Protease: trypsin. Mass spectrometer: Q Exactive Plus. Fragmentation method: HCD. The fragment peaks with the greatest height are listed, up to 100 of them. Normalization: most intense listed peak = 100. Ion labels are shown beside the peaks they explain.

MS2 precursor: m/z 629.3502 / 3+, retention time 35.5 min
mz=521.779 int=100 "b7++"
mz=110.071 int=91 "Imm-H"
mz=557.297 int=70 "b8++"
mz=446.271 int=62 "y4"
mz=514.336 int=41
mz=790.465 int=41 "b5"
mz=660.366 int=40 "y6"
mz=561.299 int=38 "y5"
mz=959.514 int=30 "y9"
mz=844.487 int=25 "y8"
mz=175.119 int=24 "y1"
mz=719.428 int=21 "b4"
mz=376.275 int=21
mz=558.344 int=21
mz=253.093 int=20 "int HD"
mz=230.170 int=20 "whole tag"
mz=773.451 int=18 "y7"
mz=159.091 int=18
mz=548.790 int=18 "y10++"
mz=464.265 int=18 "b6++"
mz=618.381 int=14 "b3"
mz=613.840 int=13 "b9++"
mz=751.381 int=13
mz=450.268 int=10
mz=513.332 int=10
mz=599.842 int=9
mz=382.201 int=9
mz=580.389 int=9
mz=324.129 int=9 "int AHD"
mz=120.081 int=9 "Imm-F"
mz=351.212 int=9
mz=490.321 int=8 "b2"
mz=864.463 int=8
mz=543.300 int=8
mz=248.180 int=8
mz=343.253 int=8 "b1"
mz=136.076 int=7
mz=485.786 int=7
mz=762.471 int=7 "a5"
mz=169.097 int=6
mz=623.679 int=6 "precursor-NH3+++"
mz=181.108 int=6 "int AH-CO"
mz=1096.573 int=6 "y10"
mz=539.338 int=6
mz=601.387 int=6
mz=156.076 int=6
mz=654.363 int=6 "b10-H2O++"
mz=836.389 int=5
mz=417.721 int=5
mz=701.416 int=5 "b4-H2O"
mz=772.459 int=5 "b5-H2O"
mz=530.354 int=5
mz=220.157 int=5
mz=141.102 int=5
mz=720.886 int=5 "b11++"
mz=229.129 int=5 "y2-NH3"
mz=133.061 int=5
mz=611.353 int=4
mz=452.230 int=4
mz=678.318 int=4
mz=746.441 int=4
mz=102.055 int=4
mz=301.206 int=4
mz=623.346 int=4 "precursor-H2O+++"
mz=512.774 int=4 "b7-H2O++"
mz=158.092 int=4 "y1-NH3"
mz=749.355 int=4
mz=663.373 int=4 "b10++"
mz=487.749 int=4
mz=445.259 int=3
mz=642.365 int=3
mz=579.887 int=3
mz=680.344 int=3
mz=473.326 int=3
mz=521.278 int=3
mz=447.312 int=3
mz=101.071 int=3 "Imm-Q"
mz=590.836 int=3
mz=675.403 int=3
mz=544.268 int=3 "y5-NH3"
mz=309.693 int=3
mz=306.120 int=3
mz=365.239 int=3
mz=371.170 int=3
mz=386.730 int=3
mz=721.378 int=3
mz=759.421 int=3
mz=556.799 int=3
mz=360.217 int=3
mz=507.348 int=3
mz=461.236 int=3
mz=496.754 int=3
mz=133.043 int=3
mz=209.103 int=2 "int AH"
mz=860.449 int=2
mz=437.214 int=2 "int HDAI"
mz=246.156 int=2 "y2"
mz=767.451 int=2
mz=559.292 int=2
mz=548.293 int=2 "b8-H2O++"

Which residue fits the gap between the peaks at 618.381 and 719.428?
The gap equals 101.047 and corresponds to threonine (T), which has a residue mass of 101.048.

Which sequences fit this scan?
(tmt)-LFQTAHDAIVDTVAR (99%)

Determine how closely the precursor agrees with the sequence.
A theoretical m/z of 629.3493 puts the error at +1.4 ppm.

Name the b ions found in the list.
b1, b2, b3, b4, b5, b6, b7, b8, b9, b10 and b11.

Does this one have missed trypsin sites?
No.